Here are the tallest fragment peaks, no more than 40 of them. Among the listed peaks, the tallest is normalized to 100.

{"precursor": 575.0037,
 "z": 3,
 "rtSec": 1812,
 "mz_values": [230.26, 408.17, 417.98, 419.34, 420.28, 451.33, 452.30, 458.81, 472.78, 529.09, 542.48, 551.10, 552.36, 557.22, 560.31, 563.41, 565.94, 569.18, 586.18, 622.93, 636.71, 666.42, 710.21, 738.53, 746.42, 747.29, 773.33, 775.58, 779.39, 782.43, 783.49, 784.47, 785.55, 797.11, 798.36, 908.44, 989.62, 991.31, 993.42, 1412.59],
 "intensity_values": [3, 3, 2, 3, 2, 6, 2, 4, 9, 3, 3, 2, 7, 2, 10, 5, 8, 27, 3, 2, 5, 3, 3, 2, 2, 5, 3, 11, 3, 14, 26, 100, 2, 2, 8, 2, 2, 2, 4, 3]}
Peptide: [TMTpro]-PRQEELNTK[TMTpro] (0.99)
Modified residues: a TMTpro tag on the N-terminus and a TMTpro tag on K9 | Theoretical neutral mass: 1721.9921 Da | Precursor error: -1.7 ppm | Share of listed intensity explained: 26% | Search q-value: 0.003 | Source protein: Myosin light chain 3 (MYL3, P08590) | Taxon: Homo sapiens
Annotated peaks: 408.17: b4++; 451.33: y1; 452.30: y1 isotope; 472.78: b5++; 552.36: y2; 569.18: precursor-H2O+++; 586.18: b7++; 636.71: b8++; 666.42: y3; 779.39: y4; 798.36: b4-NH3; 908.44: y5

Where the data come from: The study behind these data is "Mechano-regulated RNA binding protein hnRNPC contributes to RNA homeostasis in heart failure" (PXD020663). This one is from Homo sapiens. The protein sample was treated with trypsin for digestion. Fragmentation by CID; spectra measured on Orbitrap Fusion Lumos. Fragment tolerance: 0.5 m/z.